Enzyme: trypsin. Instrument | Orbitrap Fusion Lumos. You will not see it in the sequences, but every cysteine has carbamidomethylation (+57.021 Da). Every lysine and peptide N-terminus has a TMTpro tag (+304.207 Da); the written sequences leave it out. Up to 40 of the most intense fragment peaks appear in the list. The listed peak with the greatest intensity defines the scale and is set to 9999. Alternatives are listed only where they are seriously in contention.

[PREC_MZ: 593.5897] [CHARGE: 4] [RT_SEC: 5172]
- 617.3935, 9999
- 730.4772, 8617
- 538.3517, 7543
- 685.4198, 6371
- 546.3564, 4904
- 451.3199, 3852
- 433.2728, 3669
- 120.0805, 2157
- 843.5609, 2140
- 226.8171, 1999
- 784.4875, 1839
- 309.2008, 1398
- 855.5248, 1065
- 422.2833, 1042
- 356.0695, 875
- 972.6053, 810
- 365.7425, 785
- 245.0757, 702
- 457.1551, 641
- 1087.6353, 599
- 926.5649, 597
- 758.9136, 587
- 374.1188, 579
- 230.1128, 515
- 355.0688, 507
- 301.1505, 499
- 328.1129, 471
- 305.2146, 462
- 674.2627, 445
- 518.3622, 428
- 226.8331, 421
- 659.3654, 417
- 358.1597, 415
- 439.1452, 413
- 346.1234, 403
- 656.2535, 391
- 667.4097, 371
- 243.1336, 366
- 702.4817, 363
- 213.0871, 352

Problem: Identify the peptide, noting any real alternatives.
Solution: QLALIEDETQAAVFSK 0.99

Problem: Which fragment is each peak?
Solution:
  120.0805 immonium F
  230.1128 TQ internal
  243.1336 IE internal
  245.0757 ED internal
  301.1505 TQA internal
  305.2146 cleaved tag
  328.1129 DET-H2O internal
  346.1234 DET internal
  358.1597 IED internal
  374.1188 EDE internal
  433.2728 b1
  451.3199 y1
  518.3622 a2
  538.3517 y2
  546.3564 b2
  617.3935 b3
  667.4097 y3-H2O
  685.4198 y3
  702.4817 a4
  730.4772 b4
  784.4875 y4
  843.5609 b5
  855.5248 y5
  926.5649 y6
  972.6053 b6
  1087.6353 b7